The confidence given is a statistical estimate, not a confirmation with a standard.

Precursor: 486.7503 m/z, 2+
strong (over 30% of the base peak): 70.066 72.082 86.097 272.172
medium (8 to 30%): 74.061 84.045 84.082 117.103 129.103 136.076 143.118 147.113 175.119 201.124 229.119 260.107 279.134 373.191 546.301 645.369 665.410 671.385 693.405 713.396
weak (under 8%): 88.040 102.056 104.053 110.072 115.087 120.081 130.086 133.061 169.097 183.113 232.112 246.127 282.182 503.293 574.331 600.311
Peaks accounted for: 175.119 (y1), 272.172 (y2), 600.311 (y5), 713.396 (y6), 260.107 (b2), 373.191 (b3), 232.112 (a2), 70.066 (imm(P)), 72.082 (imm(V)), 86.097 (imm(L/I)), 88.040 (imm(D))
Peptide matches:
1. VC(+57.02)LVNDPR [95%]
PTMs: carbamidomethylation on C2; Chemical formula: C40H69N13O13S; Theoretical neutral mass: 971.4859 Da; Share of listed intensity explained: 53%; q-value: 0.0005; Observed mass: 971.486 Da; Stretches of unproven order: V1-C2, V4-D6

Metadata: Proteolysis was carried out with trypsin. MS/MS acquired on Q Exactive.